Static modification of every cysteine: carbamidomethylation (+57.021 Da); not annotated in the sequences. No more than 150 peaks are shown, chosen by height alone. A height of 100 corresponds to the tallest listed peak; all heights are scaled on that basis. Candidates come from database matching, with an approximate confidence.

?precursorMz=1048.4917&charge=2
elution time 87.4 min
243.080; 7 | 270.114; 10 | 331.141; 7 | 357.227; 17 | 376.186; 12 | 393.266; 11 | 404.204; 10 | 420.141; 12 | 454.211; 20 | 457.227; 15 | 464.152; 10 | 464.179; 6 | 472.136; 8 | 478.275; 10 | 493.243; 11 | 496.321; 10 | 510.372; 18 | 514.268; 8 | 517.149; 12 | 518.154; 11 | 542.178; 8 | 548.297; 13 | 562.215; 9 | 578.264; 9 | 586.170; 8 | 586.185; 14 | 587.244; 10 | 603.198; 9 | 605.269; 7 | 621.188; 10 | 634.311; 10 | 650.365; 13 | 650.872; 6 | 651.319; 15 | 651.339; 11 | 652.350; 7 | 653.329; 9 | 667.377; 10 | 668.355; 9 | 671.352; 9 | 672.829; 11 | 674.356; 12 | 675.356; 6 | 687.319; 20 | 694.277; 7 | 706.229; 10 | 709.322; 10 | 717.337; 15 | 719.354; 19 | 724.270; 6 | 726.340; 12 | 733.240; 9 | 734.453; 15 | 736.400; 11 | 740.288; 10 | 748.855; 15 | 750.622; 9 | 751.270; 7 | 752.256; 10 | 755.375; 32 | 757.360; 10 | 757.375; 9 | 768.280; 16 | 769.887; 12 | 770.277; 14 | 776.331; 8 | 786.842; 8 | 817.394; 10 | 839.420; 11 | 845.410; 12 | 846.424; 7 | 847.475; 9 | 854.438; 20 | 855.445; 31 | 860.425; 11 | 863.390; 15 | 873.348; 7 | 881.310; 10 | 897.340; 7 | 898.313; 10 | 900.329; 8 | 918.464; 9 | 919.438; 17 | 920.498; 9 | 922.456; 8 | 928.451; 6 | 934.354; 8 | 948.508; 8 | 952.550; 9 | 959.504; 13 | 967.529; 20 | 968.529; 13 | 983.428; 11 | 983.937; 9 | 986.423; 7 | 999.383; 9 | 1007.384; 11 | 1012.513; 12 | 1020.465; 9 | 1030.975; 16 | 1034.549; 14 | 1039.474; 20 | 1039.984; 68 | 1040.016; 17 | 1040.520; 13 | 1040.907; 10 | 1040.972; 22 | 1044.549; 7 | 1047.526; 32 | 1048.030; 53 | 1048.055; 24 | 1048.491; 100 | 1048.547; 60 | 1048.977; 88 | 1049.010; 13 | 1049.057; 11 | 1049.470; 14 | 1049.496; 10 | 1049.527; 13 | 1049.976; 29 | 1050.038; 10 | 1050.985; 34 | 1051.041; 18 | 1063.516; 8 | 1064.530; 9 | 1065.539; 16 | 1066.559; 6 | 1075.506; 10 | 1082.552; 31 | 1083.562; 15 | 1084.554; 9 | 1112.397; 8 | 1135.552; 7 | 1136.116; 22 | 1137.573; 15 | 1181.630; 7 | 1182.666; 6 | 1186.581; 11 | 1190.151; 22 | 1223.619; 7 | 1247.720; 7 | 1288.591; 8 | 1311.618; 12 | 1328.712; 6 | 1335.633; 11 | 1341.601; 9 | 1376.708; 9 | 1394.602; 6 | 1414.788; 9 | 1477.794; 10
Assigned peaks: 243.080 b2-NH3, 420.141 b3, 454.211 y3, 517.149 b4-NH3, 603.198 b5-H2O, 651.319 y5-NH3, 740.288 a6, 755.375 y6, 768.280 b6, 854.438 y7, 897.340 b7-H2O, 898.313 b7-NH3, 967.529 y8, 968.529 y8 13C, 1039.474 precursor-H2O 2+, 1039.984 precursor-NH3 2+, 1048.491 precursor 2+, 1065.539 y9-NH3, 1082.552 y9, 1083.562 y9 13C, 1181.630 y10, 1341.601 b11
Proposed peptide: QMCNSFFVDLVSTICFK
Probability: 0.99
Runners-up: none
Precursor error: +5.3 ppm | Intensity explained: 22% | Bonds covered: 8 of 16 | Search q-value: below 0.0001 | Taxon: Homo sapiens | Precursor neutral mass: 2094.969 Da | Order taken from the database: Q1-C3, N4-F6, S12-I14, C15-K17

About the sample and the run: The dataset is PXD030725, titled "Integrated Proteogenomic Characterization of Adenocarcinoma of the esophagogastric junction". The analysed material came from Homo sapiens. Tissue ground under liquid nitrogen, lysed, TCA precipitated, trypsin digested; phosphopeptides enriched by IMAC; nanoElute reversed-phase gradient, timsTOF Pro in PASEF mode. Sample details: material: esophagogastric junction tissue. The protease used was trypsin.